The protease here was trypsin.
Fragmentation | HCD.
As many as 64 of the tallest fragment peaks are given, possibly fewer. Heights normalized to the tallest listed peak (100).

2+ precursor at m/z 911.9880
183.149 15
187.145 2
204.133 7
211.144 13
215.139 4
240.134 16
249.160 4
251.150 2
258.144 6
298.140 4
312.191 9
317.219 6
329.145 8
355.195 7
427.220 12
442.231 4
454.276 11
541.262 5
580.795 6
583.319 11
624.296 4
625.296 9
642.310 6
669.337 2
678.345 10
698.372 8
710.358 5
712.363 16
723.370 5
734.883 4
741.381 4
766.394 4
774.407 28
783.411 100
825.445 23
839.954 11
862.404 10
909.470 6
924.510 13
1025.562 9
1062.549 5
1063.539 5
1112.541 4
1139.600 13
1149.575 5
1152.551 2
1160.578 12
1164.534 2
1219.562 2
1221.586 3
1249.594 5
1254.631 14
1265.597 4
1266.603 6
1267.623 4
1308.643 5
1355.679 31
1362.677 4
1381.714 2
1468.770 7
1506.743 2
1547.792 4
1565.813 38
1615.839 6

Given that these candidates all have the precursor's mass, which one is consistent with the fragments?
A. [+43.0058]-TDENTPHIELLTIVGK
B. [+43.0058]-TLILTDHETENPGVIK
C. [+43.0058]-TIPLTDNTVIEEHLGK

[+43.0058]-TIPLTDNTVIEEHLGK, listed as C. The b and y ion matches total 2 for A, 4 for B and 20 for C.

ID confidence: 99%
Annotated peaks: int. IP-28 183.149; int. LT-28 187.145; y2 204.133; int. IP 211.144; int. LT 215.139; b2-18 240.134; int. HL 251.150; b2 258.144; int. PLT 312.191; y3 317.219; b3 355.195; int. PLTD 427.220; y4 454.276; int. PLTDN 541.262; y5 583.319; int. PLTDNT 642.310; y12-18^2+ 669.337; y12^2+ 678.345; y6 712.363; y13^2+ 734.883; y14-18^2+ 774.407; y14^2+ 783.411; y7 825.445; y15^2+ 839.954; y8 924.510; y9 1025.562; y10 1139.600; y11 1254.631; y12 1355.679; y13 1468.770; b13 1506.743; y14-18 1547.792; y14 1565.813